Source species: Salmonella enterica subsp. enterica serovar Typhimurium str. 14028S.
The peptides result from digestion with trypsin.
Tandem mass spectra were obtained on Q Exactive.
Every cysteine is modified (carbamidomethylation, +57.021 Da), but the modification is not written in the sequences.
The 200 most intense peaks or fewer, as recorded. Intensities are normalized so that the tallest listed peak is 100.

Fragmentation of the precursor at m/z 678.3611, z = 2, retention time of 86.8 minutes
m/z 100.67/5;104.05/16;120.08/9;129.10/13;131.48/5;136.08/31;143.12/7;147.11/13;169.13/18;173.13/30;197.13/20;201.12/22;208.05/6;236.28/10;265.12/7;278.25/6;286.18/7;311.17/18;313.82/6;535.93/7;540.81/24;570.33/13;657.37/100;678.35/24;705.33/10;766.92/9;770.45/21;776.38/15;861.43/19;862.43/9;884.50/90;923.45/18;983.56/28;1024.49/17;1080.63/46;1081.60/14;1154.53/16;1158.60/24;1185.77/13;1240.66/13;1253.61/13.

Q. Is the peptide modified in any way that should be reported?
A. Negative.

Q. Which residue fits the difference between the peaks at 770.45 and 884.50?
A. Measured gap 114.05 versus residue mass 114.04: a match to asparagine (N).

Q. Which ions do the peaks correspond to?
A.
  286.18 y3
  570.33 y6
  657.37 y7
  770.45 y8
  884.50 y9
  983.56 y10
  1080.63 y11
  540.81 y11++
  678.35 prec++
  169.13 int PV-CO
  173.13 int IS-CO
  197.13 int PV
  201.12 int IS
  311.17 int PVN
  104.05 imm M

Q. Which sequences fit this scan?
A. SGMPVNISAGRPGL - confident

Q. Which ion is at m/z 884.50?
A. That peak, m/z 884.50, is y9: the last 9 residues (NISAGRPGL), charge 1+.

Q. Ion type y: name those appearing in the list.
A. y3, y6, y7, y8, y9, y10 and y11.

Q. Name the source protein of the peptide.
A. Probable L,D-transpeptidase ErfK/SrfK (erfK, P40680, Salmonella typhimurium), residues 296 to 309 (other genes whose proteins hold it: 4).